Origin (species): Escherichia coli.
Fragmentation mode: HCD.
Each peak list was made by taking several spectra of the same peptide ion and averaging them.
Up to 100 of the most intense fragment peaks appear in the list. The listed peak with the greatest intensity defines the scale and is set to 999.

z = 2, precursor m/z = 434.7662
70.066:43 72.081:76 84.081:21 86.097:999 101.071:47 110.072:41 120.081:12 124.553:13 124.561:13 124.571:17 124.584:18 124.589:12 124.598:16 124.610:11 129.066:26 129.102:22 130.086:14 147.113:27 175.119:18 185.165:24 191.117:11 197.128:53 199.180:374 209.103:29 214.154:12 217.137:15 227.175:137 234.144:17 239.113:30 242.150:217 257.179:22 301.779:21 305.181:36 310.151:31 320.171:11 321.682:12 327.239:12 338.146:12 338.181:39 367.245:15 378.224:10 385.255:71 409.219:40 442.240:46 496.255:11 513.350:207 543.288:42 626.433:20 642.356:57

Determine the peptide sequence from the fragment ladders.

Precursor m/z 434.7662, charge 2+, neutral mass 867.518 Da.

y ladder, read from the C-terminal end, beginning with water plus a proton (19.018):
y1 147.113: +128.095 = K
y2 234.144: +87.031 = S
y3 305.181: +71.037 = A
y4 442.240: +137.059 = H
y5 543.288: +101.048 = T
y6 642.356: +99.068 = V
From the last y ion to the intact peptide (MH+): 226.17 = tentatively L/I + L/I

What the steps support is {226.17}VTHASK; they leave the rest open.

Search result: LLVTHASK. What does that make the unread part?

LL weighs 226.168, for the gap of 226.17.
The whole peptide comes to 867.518 Da, against 867.518 measured.

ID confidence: confident, 99%
Peak assignments:
Imm-V	72.081
Imm-K-NH3	84.081
Imm-L/I	86.097
Imm-H	110.072
y1-H2O	129.102
y1-NH3	130.086
y1	147.113
a2	199.180
HA internal	209.103
b2	227.175
y2	234.144
TH internal	239.113
y3	305.181
THA internal	310.151
VTH-H2O internal	320.171
y6++	321.682
VTH internal	338.181
y7++	378.224
VTHA internal	409.219
y4	442.240
y5	543.288
y6	642.356